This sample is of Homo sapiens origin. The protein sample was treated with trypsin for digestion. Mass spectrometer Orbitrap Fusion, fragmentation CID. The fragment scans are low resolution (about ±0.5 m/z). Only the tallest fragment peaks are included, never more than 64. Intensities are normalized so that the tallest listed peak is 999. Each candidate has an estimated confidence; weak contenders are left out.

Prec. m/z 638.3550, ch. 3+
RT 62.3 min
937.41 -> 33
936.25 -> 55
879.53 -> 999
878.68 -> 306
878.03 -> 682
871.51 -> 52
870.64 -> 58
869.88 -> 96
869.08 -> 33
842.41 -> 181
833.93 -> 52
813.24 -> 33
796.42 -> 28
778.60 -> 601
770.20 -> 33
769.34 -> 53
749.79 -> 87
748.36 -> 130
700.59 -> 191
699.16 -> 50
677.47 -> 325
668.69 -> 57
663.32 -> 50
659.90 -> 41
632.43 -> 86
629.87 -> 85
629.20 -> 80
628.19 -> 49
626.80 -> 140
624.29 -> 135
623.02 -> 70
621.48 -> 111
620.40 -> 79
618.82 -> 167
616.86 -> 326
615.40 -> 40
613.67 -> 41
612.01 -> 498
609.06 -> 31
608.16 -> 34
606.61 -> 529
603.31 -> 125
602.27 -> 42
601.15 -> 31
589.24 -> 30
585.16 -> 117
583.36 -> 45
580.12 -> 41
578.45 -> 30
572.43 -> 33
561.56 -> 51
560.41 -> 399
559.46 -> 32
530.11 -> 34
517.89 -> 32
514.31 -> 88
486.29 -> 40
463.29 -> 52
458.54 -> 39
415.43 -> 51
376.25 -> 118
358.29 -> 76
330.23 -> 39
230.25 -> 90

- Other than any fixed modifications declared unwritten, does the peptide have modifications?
  Yes, this peptide carries a TMT 6/10/11-plex tag on the N-terminus and a TMT 6/10/11-plex tag on K13.

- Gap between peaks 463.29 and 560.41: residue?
  The gap is 97.12, which matches proline (P), residue mass 97.05.

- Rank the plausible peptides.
  (tmt)-QGVYAMGFNRPSK(tmt)
Confidence: 0.99

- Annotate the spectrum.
  330.23 = a1, 376.25 = y1, 463.29 = y2, 486.29 = a3, 514.31 = b3, 517.89 = y7++, 560.41 = y3, 561.56 = y3 isotope, 583.36 = y8++, 618.82 = y9++, 632.43 = precursor-H2O+++, 677.47 = b4 or b10++, 700.59 = y10++, 748.36 = b5, 749.79 = y11++, 778.60 = y12++, 879.53 = b6

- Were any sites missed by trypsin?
  None.

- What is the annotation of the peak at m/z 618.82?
  m/z 618.82 is due to y9++, that is, the last 9 residues (AMGFNRPSK), charge 2+.

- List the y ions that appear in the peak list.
  y1, y2, y3, y7, y8, y9, y10, y11 and y12.

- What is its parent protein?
  ATP-dependent RNA helicase DDX19A (DDX19A, Q9NUU7), residues 104 to 116 (shared; other genes: 1).